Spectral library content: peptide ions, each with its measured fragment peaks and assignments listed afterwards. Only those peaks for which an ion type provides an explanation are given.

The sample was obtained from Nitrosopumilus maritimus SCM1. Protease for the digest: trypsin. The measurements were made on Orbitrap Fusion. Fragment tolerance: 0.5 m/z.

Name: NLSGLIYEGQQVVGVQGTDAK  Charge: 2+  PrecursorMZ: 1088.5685
(775.4, 100) = y8
(1579.8, 71) = y15 13C
(1578.9, 71) = y15
(1286.7, 66) = y13
(874.5, 64) = y9
(457.3, 59) = a5
(1287.7, 52) = y13 13C
(485.3, 52) = b5
(776.5, 52) = y8 13C
(619.4, 45) = y6
(875.5, 45) = y9 13C
(468.3, 42) = b5-NH3
(1416.8, 41) = y14 13C
(1415.8, 39) = y14
(228.1, 34) = b2
(598.4, 32) = b6
(200.1, 31) = a2
(973.6, 30) = y10
(372.2, 29) = b4
(491.3, 29) = y5
(581.4, 24) = b6-NH3
(602.3, 24) = y6-NH3
(1693.0, 21) = y16 13C
(890.5, 18) = b8
(1084.5, 18) = y11-NH3
(974.6, 17) = y10 13C
(1691.9, 17) = y16
(486.3, 15) = b5 13C
(354.2, 15) = b4-H2O
(218.3, 15) = y2
Certainty: 0.99

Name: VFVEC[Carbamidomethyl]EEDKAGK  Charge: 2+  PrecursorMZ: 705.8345
(403.3, 100) = y4
(247.1, 74) = b2
(1164.5, 66) = y10
(1065.5, 63) = y9
(219.2, 60) = a2
(346.2, 55) = b3
(582.8, 54) = y10++
(1165.6, 41) = y10 13C
(129.1, 33) = y1-H2O
(936.5, 33) = y8
(120.1, 32) = immonium F
(147.1, 28) = y1
(647.4, 28) = y6
(1066.4, 27) = y9 13C
(524.3, 26) = y9-H2O++
(229.1, 22) = b2-H2O
(937.4, 22) = y8 13C
(776.4, 18) = y7
(275.2, 17) = y3
Certainty: 0.99

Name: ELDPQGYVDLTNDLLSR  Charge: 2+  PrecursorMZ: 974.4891
(1046.6, 100) = y9
(796.0, 87) = y14++
(1145.7, 80) = y10
(1365.8, 73) = y12
(1366.8, 73) = y12 13C
(1047.6, 57) = y9 13C
(1146.7, 41) = y10 13C
(818.4, 38) = y7
(931.6, 32) = y8
(1308.8, 23) = y11
(622.3, 21) = b6-H2O
(262.2, 20) = y2
(803.4, 20) = b7
(717.4, 19) = y6
(819.5, 15) = y7 13C
Certainty: 0.99

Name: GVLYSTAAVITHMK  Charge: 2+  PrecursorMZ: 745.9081
(1058.6, 100) = y10
(1059.6, 84) = y10 13C
(270.2, 77) = b3
(136.1, 65) = immonium Y
(1221.7, 58) = y11
(971.6, 56) = y9
(129.1, 55) = a2
(728.5, 53) = y6
(242.1, 49) = a3
(799.5, 44) = y7
(629.4, 43) = y5
(870.6, 41) = y8
(415.2, 39) = y3
(157.1, 35) = b2
(1222.7, 33) = y11 13C
(147.1, 32) = y1
(972.6, 29) = y9 13C
(516.3, 28) = y4
Certainty: 0.99